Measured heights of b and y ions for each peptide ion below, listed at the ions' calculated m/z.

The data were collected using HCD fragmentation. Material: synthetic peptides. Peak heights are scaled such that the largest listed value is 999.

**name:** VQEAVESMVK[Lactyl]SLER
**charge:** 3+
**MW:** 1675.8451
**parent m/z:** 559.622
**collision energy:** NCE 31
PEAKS
175.119 ... 317 [y1+]
228.134 ... 253 [b2+]
304.162 ... 163 [y2+]
352.701 ... 156 [y5++]
357.177 ... 131 [b3+]
402.235 ... 124 [y6++]
417.246 ... 133 [y3+]
428.214 ... 253 [b4+]
467.755 ... 42 [y7++]
504.278 ... 784 [y4+]
527.282 ... 121 [b5+]
575.792 ... 9 [y9++]
587.295 ... 19 [b10++]
625.326 ... 7 [y10++]
630.811 ... 4 [b11++]
656.325 ... 57 [b6+]
704.394 ... 999 [y5+]
743.357 ... 95 [b7+]
751.874 ... 4 [b13++]
803.462 ... 440 [y6+]
874.398 ... 34 [b8+]
934.503 ... 78 [y7+]
973.466 ... 8 [b9+]
1021.535 ... 135 [y8+]
1150.577 ... 68 [y9+]
1249.646 ... 5 [y10+]
1260.614 ... 2 [b11+]
1320.683 ... 3 [y11+]

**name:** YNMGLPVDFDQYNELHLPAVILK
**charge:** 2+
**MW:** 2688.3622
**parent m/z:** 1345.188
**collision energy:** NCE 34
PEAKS
147.113 ... 789 [y1+]
260.197 ... 824 [y2+]
278.114 ... 999 [b2+]
373.281 ... 361 [y3+]
466.175 ... 544 [b4+]
640.439 ... 935 [y6+]
753.523 ... 472 [y7+]
890.582 ... 482 [y8+]
1056.062 ... 319 [y18++]

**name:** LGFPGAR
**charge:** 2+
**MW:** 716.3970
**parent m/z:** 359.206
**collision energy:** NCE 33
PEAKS
171.113 ... 108 [b2+]
175.119 ... 364 [y1+]
200.619 ... 250 [y4++]
246.156 ... 33 [y2+]
274.153 ... 8 [y5++]
303.178 ... 227 [y3+]
400.230 ... 999 [y4+]
547.299 ... 109 [y5+]
604.320 ... 465 [y6+]

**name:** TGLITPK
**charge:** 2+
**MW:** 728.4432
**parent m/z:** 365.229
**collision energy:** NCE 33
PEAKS
147.113 ... 183 [y1+]
159.076 ... 187 [b2+]
229.652 ... 3 [y4++]
244.166 ... 999 [y2+]
272.160 ... 69 [b3+]
345.213 ... 301 [y3+]
385.245 ... 64 [b4+]
458.297 ... 97 [y4+]
571.381 ... 74 [y5+]
628.403 ... 167 [y6+]

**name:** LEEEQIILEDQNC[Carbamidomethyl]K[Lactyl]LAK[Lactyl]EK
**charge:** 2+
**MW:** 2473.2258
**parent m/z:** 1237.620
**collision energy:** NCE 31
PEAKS
147.113 ... 687 [y1+]
243.134 ... 363 [b2+]
276.155 ... 289 [y2+]
372.177 ... 402 [b3+]
476.271 ... 458 [y3+]
501.219 ... 831 [b4+]
547.309 ... 999 [y4+]
629.278 ... 222 [b5+]
742.362 ... 956 [b6+]
855.446 ... 293 [b7+]
860.509 ... 269 [y6+]
1506.710 ... 326 [y11+]
1619.795 ... 168 [y12+]

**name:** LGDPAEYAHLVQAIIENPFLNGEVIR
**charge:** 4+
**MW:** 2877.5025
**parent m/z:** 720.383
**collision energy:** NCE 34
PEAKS
171.113 ... 115 [b2+]
175.119 ... 213 [y1+]
286.140 ... 317 [b3+]
288.203 ... 83 [y2+]
383.193 ... 21 [b4+]
387.271 ... 122 [y3+]
454.230 ... 29 [b5+]
477.719 ... 21 [b9++]
516.314 ... 45 [y4+]
522.795 ... 246 [y9++]
534.261 ... 35 [b10++]
573.336 ... 330 [y5+]
583.272 ... 57 [b6+]
583.796 ... 21 [b11++]
647.825 ... 290 [b12++]
683.344 ... 706 [b13++]
687.378 ... 999 [y6+]
739.886 ... 152 [b14++]
746.336 ... 24 [b7+]
796.428 ... 41 [b15++]
800.462 ... 989 [y7+]
817.373 ... 29 [b8+]
860.949 ... 31 [b16++]
947.531 ... 381 [y8+]
954.432 ... 70 [b9+]
1044.584 ... 561 [y9+]
1067.516 ... 59 [b10+]
1096.573 ... 22 [b20++]
1158.627 ... 106 [y10+]
1166.584 ... 124 [b11+]
1287.669 ... 84 [y11+]
1294.643 ... 63 [b12+]
1365.680 ... 227 [b13+]
1400.753 ... 34 [y12+]
1478.764 ... 140 [b14+]

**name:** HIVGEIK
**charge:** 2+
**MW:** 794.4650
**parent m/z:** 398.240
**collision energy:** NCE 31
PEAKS
147.113 ... 985 [y1+]
251.150 ... 999 [b2+]
260.197 ... 685 [y2+]
268.645 ... 15 [b5++]
350.219 ... 112 [b3+]
407.240 ... 168 [b4+]
446.261 ... 126 [y4+]
536.283 ... 650 [b5+]
545.329 ... 928 [y5+]
649.367 ... 80 [b6+]
658.413 ... 452 [y6+]

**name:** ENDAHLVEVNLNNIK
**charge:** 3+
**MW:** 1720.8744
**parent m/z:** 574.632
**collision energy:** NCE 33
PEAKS
147.113 ... 214 [y1+]
244.093 ... 41 [b2+]
260.197 ... 122 [y2+]
284.112 ... 11 [b5++]
301.187 ... 13 [y5++]
340.654 ... 22 [b6++]
358.208 ... 20 [y6++]
359.120 ... 12 [b3+]
374.240 ... 233 [y3+]
407.743 ... 10 [y7++]
430.157 ... 8 [b4+]
454.709 ... 12 [b8++]
472.264 ... 25 [y8++]
488.283 ... 590 [y4+]
567.216 ... 204 [b5+]
578.340 ... 13 [y10++]
601.367 ... 593 [y5+]
646.870 ... 50 [y11++]
680.300 ... 232 [b6+]
682.388 ... 10 [y12++]
715.410 ... 999 [y6+]
739.902 ... 28 [y13++]
779.368 ... 197 [b7+]
796.923 ... 37 [y14++]
814.478 ... 324 [y7+]
908.411 ... 322 [b8+]
943.521 ... 228 [y8+]
1007.479 ... 53 [b9+]
1042.589 ... 125 [y9+]
1121.522 ... 41 [b10+]
1155.673 ... 69 [y10+]

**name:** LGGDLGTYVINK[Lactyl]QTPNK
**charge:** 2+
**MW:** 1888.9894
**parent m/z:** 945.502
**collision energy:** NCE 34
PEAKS
147.113 ... 111 [y1+]
171.113 ... 207 [b2+]
228.134 ... 158 [b3+]
261.156 ... 152 [y2+]
343.161 ... 946 [b4+]
358.208 ... 999 [y3+]
456.245 ... 116 [b5+]
459.256 ... 481 [y4+]
513.267 ... 71 [b6+]
587.315 ... 270 [y5+]
614.314 ... 50 [b7+]
777.378 ... 97 [b8+]
787.431 ... 247 [y6+]
876.446 ... 76 [b9+]
901.474 ... 708 [y7+]
1014.558 ... 777 [y8+]
1113.626 ... 592 [y9+]
1276.690 ... 519 [y10+]
1377.737 ... 267 [y11+]
1434.759 ... 588 [y12+]
1547.843 ... 97 [y13+]

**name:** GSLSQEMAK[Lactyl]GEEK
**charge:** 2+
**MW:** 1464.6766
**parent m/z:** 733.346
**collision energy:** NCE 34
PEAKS
147.113 ... 135 [y1+]
258.145 ... 158 [b3+]
276.155 ... 81 [y2+]
345.177 ... 23 [b4+]
462.219 ... 70 [y4+]
662.336 ... 60 [y5+]
733.319 ... 999 [b7+]
733.373 ... 339 [y6+]
864.413 ... 104 [y7+]
993.456 ... 85 [y8+]
1121.514 ... 35 [y9+]
1208.546 ... 80 [y10+]

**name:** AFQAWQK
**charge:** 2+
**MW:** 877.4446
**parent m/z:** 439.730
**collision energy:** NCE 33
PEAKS
147.113 ... 491 [y1+]
219.113 ... 410 [b2+]
275.171 ... 515 [y2+]
347.171 ... 222 [b3+]
418.208 ... 86 [b4+]
461.251 ... 680 [y3+]
532.288 ... 999 [y4+]
660.346 ... 577 [y5+]
807.415 ... 135 [y6+]

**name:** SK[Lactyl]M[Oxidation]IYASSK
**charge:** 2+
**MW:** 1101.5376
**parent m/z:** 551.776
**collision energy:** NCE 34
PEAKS
147.113 ... 209 [y1+]
234.145 ... 295 [y2+]
288.155 ... 999 [b2+]
321.177 ... 556 [y3+]
392.214 ... 485 [y4+]
435.191 ... 330 [b3+]
508.260 ... 185 [y8++]
548.275 ... 76 [b4+]
555.277 ... 764 [y5+]
668.361 ... 683 [y6+]
711.338 ... 16 [b5+]
782.375 ... 18 [b6+]
815.397 ... 912 [y7+]
1015.513 ... 25 [y8+]

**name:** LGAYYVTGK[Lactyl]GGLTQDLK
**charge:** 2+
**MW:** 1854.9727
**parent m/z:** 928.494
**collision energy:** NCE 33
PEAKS
147.113 ... 178 [y1+]
171.113 ... 259 [b2+]
242.150 ... 376 [b3+]
260.197 ... 126 [y2+]
375.224 ... 96 [y3+]
405.213 ... 156 [b4+]
503.282 ... 258 [y4+]
568.277 ... 58 [b5+]
604.330 ... 262 [y5+]
717.414 ... 57 [y6+]
774.436 ... 125 [y7+]
831.457 ... 635 [y8+]
1025.530 ... 56 [b9+]
1031.573 ... 177 [y9+]
1088.595 ... 512 [y10+]
1189.642 ... 999 [y11+]
1288.711 ... 474 [y12+]
1451.774 ... 241 [y13+]